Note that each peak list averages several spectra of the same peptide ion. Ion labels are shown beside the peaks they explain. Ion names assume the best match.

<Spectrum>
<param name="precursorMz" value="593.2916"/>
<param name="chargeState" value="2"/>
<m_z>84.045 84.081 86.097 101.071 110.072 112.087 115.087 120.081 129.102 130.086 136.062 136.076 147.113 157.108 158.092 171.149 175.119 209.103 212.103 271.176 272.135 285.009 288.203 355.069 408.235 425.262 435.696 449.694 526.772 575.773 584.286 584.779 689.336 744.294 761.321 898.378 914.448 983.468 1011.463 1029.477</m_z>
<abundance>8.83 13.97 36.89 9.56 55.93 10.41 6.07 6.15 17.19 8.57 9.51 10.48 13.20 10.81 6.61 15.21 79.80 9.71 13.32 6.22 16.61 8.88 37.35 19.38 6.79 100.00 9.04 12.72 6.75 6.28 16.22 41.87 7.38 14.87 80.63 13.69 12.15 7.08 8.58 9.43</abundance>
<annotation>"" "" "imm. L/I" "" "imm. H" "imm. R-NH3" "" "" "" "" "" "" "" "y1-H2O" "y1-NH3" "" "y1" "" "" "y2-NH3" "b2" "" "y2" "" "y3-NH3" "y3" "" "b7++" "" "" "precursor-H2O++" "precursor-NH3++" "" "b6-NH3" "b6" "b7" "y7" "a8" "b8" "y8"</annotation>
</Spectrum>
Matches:
1. RDTWSDHIR | 99%
Formula: C50H76N18O16
Protein match: Oxygen-insensitive NADPH nitroreductase (nfsA, P17117)
Taxon: Escherichia coli

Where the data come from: Source organism: Escherichia coli. Acquired with HCD fragmentation.